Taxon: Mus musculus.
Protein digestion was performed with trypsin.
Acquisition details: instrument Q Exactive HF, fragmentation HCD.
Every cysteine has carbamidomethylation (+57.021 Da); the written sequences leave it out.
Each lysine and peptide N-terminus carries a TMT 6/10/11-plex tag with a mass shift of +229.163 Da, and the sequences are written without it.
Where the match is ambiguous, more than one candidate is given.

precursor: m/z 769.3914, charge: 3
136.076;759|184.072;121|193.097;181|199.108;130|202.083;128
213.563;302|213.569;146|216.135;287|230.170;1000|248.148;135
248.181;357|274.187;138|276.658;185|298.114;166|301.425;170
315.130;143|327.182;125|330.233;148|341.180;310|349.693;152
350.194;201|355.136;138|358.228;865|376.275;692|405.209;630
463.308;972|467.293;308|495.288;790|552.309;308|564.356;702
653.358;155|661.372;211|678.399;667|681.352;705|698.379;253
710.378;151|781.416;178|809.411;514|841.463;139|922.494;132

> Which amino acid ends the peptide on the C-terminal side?
K (lysine).

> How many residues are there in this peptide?
The peptide has 20 residues.

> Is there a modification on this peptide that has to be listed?
No, there is none to report.

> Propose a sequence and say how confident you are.
#1 QHGEQLGGGGSGGGGYNTSK: 99%

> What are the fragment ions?
136.076 (Imm-Y); 184.072 (int. GGS-H2O); 202.083 (int. GGS); 230.170 (intact tag); 248.148 (b2^2); 276.658 (b3^2); 315.130 (int. GEQ); 330.233 (a1); 341.180 (b4^2); 358.228 (b1); 376.275 (y1); 405.209 (b5^2); 463.308 (y2); 467.293 (a2); 495.288 (b2); 552.309 (b3); 564.356 (y3); 653.358 (a4); 661.372 (y4-NH3); 678.399 (y4); 681.352 (b4); 781.416 (a5); 809.411 (b5); 841.463 (y5); 922.494 (b6)

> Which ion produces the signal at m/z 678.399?
The signal at m/z 678.399 is annotated y4: the last 4 residues (NTSK), charge 1+.

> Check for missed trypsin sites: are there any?
No missed cleavages.

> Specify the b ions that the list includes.
b1, b2, b3, b4, b5 and b6.

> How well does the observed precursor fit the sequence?
Error +3.1 ppm vs. calculated m/z 769.3890.